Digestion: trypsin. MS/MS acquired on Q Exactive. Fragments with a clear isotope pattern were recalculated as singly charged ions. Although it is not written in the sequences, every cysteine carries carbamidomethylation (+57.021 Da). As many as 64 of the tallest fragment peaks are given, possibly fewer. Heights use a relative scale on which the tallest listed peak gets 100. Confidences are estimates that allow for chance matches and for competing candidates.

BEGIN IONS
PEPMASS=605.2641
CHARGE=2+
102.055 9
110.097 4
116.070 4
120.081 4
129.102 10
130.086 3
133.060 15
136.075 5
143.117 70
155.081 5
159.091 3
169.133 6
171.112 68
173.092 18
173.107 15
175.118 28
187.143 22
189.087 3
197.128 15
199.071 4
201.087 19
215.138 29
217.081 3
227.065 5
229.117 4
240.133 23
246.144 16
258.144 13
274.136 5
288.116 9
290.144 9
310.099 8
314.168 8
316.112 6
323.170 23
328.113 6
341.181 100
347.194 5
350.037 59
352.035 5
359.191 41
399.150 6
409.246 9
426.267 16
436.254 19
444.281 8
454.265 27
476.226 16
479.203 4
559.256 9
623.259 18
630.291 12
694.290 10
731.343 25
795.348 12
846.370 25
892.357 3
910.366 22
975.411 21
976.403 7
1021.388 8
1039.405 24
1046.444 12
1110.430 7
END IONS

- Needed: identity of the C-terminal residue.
  R, that is, arginine.

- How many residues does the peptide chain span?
  Peptide length = 10 residues.

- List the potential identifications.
  VAEDTAM[Oxidation]WDR
Confidence: 0.99

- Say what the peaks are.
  [(102.06, "E immonium"), (143.12, "a2"), (159.09, "W immonium"), (171.11, "b2"), (175.12, "y1"), (288.12, "internal DTA"), (290.14, "y2"), (316.11, "internal AED"), (476.23, "y3"), (559.26, "y4-CH4SO"), (623.26, "y4"), (694.29, "y5"), (731.34, "y6-CH4SO"), (795.35, "y6"), (846.37, "y7-CH4SO"), (892.36, "y7-H2O"), (910.37, "y7"), (975.41, "y8-CH4SO"), (1021.39, "y8-H2O"), (1039.41, "y8"), (1046.44, "y9-CH4SO"), (1110.43, "y9")]

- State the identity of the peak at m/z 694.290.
  Identity of m/z 694.290: y5 - the last 5 residues (AMWDR), charge 1+.

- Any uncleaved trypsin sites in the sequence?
  No missed cleavages.

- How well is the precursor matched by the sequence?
  The m/z should be 605.2639 in theory, so the error is +0.4 ppm.

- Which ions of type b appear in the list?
  b2.